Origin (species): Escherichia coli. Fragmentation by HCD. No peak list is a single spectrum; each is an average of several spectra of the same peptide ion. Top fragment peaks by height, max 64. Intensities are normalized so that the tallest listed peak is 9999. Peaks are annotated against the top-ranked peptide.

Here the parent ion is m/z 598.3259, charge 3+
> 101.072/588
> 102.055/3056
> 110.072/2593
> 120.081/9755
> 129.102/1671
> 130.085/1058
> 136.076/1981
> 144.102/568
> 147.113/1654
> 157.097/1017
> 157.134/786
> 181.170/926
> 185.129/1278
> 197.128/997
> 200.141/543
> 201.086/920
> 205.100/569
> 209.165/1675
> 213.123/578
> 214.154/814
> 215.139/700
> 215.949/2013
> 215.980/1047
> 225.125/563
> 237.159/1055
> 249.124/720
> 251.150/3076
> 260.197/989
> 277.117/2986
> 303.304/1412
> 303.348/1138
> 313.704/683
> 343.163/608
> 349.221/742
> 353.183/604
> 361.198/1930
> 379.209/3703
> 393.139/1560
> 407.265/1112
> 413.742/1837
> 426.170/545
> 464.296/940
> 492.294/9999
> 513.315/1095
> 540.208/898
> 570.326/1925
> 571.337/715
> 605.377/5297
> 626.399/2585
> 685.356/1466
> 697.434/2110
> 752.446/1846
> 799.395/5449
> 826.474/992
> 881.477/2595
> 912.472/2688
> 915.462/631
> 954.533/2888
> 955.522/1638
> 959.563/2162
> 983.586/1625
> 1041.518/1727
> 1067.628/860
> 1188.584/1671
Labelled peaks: immonium Q (101.072) | immonium E (102.055) | immonium H (110.072) | immonium F (120.081) | y1-H2O (129.102) | y1-NH3 (130.085) | immonium Y (136.076) | y1 (147.113) | int. FE-CO (249.124) | b2 (251.150) | y2 (260.197) | int. FE (277.117) | int. IND (343.163) | b3-H2O (361.198) | b3 (379.209) | int. NDY (393.139) | y3 (407.265) | int. DYF (426.170) | a4 (464.296) | b4 (492.294) | int. NDYF (540.208) | y4 (570.326) | y4 isotope (571.337) | b5 (605.377) | y5 (685.356) | b6 (752.446) | y6 (799.395) | b7 (881.477) | y7 (912.472) | y8 (1041.518) | y9 (1188.584)
Sequences that fit:
* HLQIIFEINDYFLK [0.99]
Formula: C87H129N19O22; Theoretical neutral mass: 1791.9560 Da; Explained intensity: 66%; Bond coverage: 12 of 13; Protein: Glycogen phosphorylase (glgP, P0AC86); Organism: Escherichia coli